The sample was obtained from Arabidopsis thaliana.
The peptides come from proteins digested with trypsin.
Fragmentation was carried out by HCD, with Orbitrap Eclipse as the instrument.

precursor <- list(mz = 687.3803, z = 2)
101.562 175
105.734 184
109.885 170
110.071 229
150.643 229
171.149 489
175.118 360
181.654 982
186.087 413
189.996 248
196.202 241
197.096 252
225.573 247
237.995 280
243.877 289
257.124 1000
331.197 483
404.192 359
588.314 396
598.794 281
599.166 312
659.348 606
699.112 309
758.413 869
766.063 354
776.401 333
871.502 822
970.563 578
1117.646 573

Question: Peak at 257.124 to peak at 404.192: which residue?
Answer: The observed gap, 147.068, agrees with the residue mass of phenylalanine (F), 147.068.

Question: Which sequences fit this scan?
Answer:
  NAAFVLVAGGLGER [0.99]

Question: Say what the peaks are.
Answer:
ion	m/z
y(1)	175.118
y(6)	588.314
y(7)	659.348
y(8)	758.413
y(9)	871.502
y(10)	970.563
y(11)	1117.646
b(2)	186.087
b(3)	257.124
b(4)	404.192

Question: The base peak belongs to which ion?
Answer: m/z 257.124 corresponds to b(3), i.e. the first 3 residues (NAA), charge 1+.

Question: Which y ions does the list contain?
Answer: y1, y6, y7, y8, y9, y10 and y11.

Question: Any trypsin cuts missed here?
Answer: Missed cleavages: none.